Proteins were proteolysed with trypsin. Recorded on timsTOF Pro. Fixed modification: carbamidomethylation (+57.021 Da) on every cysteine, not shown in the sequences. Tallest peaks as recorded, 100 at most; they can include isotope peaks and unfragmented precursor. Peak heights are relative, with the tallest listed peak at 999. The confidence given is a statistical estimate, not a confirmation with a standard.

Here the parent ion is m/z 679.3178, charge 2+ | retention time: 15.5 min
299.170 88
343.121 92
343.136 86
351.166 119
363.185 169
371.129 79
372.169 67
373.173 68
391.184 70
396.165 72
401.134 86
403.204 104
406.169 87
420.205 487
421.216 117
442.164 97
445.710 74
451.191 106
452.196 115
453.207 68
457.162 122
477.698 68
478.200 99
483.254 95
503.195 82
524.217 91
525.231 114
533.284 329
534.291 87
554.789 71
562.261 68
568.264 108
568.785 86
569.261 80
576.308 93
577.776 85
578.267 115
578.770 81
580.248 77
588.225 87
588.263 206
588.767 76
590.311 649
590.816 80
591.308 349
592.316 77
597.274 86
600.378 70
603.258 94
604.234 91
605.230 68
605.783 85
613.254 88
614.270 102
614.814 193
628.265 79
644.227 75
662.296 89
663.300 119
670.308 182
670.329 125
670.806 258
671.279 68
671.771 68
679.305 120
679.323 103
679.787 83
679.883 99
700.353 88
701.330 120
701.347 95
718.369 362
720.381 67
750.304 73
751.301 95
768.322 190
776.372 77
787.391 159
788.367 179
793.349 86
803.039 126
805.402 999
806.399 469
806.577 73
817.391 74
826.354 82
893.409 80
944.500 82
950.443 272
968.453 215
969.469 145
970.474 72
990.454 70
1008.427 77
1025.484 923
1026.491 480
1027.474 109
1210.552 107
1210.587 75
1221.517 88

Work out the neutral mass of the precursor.
Using (m/z − 1.00728) × 2, the mass is 1356.621 Da.

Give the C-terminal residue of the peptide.
K = lysine.

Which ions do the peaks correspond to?
363.185 → y3
420.205 → y4
533.284 → y5
590.311 → y6
718.369 → y7
805.402 → y8
403.204 → y8^2
968.453 → y9
1025.484 → y10
1210.552 → y12
605.783 → y12^2
768.322 → b7
700.353 → y7-H2O
701.347 → y7-NH3
787.391 → y8-H2O
788.367 → y8-NH3
950.443 → y9-H2O
568.264 → y11-H2O^2
597.274 → y12-NH3^2
372.169 → b4-H2O
751.301 → b7-NH3
670.308 → precursor-H2O^2
670.806 → precursor-NH3^2
679.323 → precursor^2
299.170 → internal-QGL
406.169 → internal-GQGY
534.291 → y5+i
806.399 → y8+i
1026.491 → y10+i

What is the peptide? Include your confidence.
#1 FGQGYSQGLGTDK (confidence 99%)

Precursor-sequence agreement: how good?
We calculate m/z 679.3228, so the error is -7.3 ppm.